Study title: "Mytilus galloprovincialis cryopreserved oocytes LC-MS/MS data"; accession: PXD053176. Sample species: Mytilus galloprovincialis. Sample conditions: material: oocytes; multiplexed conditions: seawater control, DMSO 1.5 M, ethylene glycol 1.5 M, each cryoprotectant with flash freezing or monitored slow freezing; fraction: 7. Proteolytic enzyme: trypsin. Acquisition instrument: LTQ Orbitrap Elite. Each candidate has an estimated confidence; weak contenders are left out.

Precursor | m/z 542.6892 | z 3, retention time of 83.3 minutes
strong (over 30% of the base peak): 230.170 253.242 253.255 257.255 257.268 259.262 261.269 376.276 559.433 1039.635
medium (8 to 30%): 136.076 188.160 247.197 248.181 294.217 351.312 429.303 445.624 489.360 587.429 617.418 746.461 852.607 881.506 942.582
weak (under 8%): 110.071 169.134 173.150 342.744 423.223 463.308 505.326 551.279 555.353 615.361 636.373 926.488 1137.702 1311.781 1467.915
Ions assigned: [(376.276, "y1"), (489.360, "y2"), (617.418, "y3"), (746.461, "y4"), (942.582, "y6"), (1039.635, "y7"), (587.429, "b1"), (294.217, "b1^2+"), (342.744, "b2^2+"), (505.326, "b5^2+"), (1137.702, "b6"), (559.433, "a1"), (423.223, "int. PPVE"), (551.279, "int. PPVEQ"), (230.170, "whole tag")]
Hits:
- (tmt)-K(tmt)PPVEQLK(tmt): probable, 90%
Modifications: a TMT 6/10/11-plex tag on the N-terminus, a TMT 6/10/11-plex tag on K1 and a TMT 6/10/11-plex tag on K8
Theoretical neutral mass: 1625.0485 Da
Cleavages seen: 6 of 7
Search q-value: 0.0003
Organism: Mytilus galloprovincialis
Order not fixed by the main ion series: P3-V4